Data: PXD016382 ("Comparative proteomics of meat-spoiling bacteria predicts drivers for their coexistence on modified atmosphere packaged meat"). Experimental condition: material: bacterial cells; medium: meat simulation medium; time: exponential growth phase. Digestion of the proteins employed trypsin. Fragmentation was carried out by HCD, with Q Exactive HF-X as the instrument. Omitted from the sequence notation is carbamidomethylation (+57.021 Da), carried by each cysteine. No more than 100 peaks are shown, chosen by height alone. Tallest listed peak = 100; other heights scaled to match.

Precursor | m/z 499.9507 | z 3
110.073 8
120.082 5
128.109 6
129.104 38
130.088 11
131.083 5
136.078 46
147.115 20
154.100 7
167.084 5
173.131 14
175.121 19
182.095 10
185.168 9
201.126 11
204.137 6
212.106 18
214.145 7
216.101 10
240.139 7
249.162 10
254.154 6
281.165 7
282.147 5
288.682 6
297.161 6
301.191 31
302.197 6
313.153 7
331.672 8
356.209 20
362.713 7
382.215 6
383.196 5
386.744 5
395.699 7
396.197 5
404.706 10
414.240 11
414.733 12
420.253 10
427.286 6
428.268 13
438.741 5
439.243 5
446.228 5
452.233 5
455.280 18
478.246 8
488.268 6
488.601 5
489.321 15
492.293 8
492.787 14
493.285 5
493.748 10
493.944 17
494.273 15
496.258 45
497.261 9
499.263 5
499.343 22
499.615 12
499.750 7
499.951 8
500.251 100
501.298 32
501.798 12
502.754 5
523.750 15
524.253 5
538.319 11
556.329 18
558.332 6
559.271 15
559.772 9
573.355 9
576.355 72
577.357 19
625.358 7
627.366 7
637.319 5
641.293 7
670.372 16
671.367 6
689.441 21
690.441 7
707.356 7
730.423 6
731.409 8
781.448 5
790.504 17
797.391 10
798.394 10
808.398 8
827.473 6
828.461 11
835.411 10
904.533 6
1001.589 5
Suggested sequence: [Gln->pyro-Glu]-QAVTNPNTISSVKR
Certainty: 90%
Error: +23.7 ppm
Bond coverage: 8 of 13
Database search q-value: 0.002
Species: Carnobacterium maltaromaticum
Precursor neutral mass: 1496.830 Da
Residues the ladder does not order: Q1-V3, N7-T8, S11-K13
Annotation: y1 175.121 | a3 254.154 | b3 282.147 | y5++ 288.682 | b4 383.196 | y7-H2O++ 386.744 | y4 489.321 | y9-H2O++ 492.293 | y9-NH3++ 492.787 | y9-NH3++ 13C 493.285 | precursor-H2O+++ 493.944 | y5 576.355 | y5 13C 577.357 | y6 689.441 | y6 13C 690.441 | y8 904.533 | y9 1001.589